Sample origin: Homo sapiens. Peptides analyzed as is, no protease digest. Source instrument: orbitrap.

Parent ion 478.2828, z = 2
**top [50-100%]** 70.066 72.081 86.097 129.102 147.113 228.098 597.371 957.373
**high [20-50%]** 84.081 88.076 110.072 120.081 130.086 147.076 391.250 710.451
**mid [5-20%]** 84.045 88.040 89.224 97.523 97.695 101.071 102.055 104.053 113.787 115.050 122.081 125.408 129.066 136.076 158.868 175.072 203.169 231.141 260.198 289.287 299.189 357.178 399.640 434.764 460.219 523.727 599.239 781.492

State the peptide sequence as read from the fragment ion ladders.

The precursor sits at m/z 478.2828 with charge 2+, so the neutral mass is 954.551 Da.

y ladder, starting at 19.018 for water plus a proton, read from the C-terminus:
y1 147.113: +128.095 = K
y2 260.198: +113.085 = L/I
y? 597.371: +337.173 = an unassigned stretch
y? 710.451: +113.080 = L/I
y? 781.492: +71.041 = A
The last y ion falls 174.07 short of MH+, which corresponds to possibly S + S

The steps fix [gap 174.07]AL[gap 337.173]LK, where a mass stands for residues that they leave open. L is written for L/I.

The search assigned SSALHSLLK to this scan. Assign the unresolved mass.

SS accounts for the 174.07 gap (calc. 174.064).
HSL accounts for the 337.173 gap (calc. 337.175).
Peptide mass: 954.550 Da (calculated).

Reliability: 99%
Assigned peaks: 84.081 immonium K-NH3, 86.097 immonium L/I, 110.072 immonium H, 129.102 y1-H2O, 130.086 y1-NH3, 147.076 a2, 147.113 y1, 175.072 b2, 228.098 b3-H2O, 260.198 y2, 299.189 y5++, 391.250 y7++, 434.764 y8++, 597.371 y5, 710.451 y6, 781.492 y7